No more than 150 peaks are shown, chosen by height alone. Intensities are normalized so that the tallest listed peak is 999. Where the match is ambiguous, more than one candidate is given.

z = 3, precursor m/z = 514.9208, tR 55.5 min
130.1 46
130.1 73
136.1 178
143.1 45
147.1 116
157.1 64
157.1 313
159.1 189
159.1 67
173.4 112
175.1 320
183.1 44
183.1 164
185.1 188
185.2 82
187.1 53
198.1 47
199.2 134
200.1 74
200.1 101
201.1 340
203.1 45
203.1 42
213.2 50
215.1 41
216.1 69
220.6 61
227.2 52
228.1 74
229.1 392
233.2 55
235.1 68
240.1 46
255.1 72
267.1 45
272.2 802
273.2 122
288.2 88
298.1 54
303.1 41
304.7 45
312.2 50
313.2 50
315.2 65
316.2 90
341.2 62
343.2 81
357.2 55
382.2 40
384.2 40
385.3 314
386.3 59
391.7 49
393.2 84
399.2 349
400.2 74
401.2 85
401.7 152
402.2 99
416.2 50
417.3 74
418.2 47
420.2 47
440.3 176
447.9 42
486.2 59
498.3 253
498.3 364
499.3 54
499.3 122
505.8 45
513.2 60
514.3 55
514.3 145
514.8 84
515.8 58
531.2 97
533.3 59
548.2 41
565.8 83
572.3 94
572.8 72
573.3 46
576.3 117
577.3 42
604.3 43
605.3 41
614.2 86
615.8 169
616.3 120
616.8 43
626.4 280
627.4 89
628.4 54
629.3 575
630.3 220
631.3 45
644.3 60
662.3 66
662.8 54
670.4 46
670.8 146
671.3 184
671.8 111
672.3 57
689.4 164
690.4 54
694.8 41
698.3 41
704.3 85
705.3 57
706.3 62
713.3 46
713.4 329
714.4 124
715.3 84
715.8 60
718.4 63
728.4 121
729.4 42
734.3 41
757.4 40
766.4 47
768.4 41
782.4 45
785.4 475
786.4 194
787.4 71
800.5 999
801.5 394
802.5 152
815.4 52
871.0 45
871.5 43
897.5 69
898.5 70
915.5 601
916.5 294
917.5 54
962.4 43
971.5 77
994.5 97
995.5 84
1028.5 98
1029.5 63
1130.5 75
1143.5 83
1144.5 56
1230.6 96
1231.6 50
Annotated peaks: 629.3 -> b6; 785.4 -> b8; 399.2 -> y7-H2O^2; 201.1 -> y3^2 or b4^2; 175.1 -> y1 or b2; 157.1 -> y1-H2O or b2-H2O; 498.3 -> y4-NH3; 630.3 -> b6 M+1; 786.4 -> b8 M+1; 671.3 -> y5; 728.4 -> b7 or y13^2; 147.1 -> a2; 1028.5 -> b10; 401.2 -> b4 or y3; 393.2 -> b8^2; 815.4 -> y7
Proposed sequence: SSEPLDVGSRNPER, probability 0.60

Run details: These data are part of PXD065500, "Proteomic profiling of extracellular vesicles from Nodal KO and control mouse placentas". This one is from Mus musculus. Experimental condition: material: placental extracellular vesicles; time: embryonic day 10.5; extract: size exclusion chromatography EVs, gel band. The proteins underwent trypsin digestion. Measured on Orbitrap Fusion. Fragment tolerance: 0.5 m/z.